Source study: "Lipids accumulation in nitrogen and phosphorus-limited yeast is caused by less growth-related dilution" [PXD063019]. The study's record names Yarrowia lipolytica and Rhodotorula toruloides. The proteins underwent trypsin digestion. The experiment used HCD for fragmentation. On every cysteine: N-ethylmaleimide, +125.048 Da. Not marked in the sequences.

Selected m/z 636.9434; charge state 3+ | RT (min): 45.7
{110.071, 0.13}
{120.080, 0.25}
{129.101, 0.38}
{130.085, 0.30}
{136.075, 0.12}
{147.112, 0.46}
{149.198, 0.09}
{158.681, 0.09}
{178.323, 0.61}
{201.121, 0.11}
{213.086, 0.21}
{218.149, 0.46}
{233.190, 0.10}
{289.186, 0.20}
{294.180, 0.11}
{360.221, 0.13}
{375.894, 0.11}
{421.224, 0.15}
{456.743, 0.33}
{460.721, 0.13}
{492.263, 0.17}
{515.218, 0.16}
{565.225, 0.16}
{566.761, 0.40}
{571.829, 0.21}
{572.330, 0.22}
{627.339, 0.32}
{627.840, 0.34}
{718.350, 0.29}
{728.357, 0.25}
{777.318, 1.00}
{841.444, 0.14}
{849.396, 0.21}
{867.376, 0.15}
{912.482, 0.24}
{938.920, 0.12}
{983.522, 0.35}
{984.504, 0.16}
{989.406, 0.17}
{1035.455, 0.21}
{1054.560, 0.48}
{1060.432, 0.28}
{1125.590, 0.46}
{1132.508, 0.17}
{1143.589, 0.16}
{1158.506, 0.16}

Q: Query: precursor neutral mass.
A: 1907.808 Da, i.e. (m/z − 1.00728) × 3.

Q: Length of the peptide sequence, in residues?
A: 16 residues in total.

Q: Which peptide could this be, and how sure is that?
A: RQDDFDPDAMSAHEFK 99%

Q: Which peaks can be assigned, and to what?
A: 147.112 (y_1), 294.180 (y_2), 718.350 (y_6), 849.396 (y_7), 460.721 (y_8(2+)), 1035.455 (y_9), 1132.508 (y_10), 566.761 (y_10(2+)), 515.218 (b_4), 777.318 (b_6), 989.406 (b_8), 1060.432 (b_9), 129.101 (y_1-H2O), 130.085 (y_1-NH3), 110.071 (H immonium), 120.080 (F immonium)

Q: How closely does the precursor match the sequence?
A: The theoretical m/z is 636.9442, which gives an error of -1.3 ppm.

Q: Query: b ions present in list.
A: b4, b6, b8 and b9.

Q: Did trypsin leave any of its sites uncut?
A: 1 left uncut: after R1.

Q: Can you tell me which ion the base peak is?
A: For m/z 777.318, the assignment is b_6: the first 6 residues (RQDDFD), charge 1+.